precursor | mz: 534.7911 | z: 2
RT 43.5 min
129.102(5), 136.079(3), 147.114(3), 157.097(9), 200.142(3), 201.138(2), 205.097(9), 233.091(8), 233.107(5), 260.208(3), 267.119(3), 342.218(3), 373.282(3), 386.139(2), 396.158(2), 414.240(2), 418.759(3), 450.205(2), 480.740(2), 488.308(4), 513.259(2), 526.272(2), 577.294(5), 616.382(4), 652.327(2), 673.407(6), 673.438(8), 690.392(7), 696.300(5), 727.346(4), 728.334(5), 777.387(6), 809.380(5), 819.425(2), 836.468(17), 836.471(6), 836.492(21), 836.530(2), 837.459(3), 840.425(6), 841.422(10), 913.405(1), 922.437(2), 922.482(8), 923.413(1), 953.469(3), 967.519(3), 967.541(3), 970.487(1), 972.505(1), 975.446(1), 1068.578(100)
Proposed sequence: TMYGKDLIK
Posterior probability: 0.99
PTMs: none | Elemental formula: C48H81N11O14S | Calculated monoisotopic mass: 1067.5685 Da | Error: -0.8 ppm | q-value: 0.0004 | Measured neutral mass: 1067.568 Da
Peak assignments: 129.102 -> y1-18, 147.114 -> y1, 205.097 -> a2, 233.091 -> b2, 373.282 -> y3, 396.158 -> b3, 488.308 -> y4, 526.272 -> parent-17(2+), 696.300 -> b6, 809.380 -> b7, 836.492 -> y7, 922.482 -> b8, 967.519 -> y8, 1068.578 -> parent

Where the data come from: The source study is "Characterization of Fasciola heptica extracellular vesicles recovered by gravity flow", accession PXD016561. The analysed material came from Fasciola hepatica. The study characterises the protein cargo of extracellular vesicles released in vitro by adult Fasciola hepatica and isolated by a gravity flow dialysis method, comparing it with vesicles from differential centrifugation, and tests their immunomodulatory effects on murine dendritic cells. The deposited data are a shotgun proteomics identification of the gravity-flow vesicles. The sample: material: extracellular vesicles from excretory-secretory products; time: adult stage, 5 h culture; extract: gravity flow dialysis isolation. Protease used: trypsin.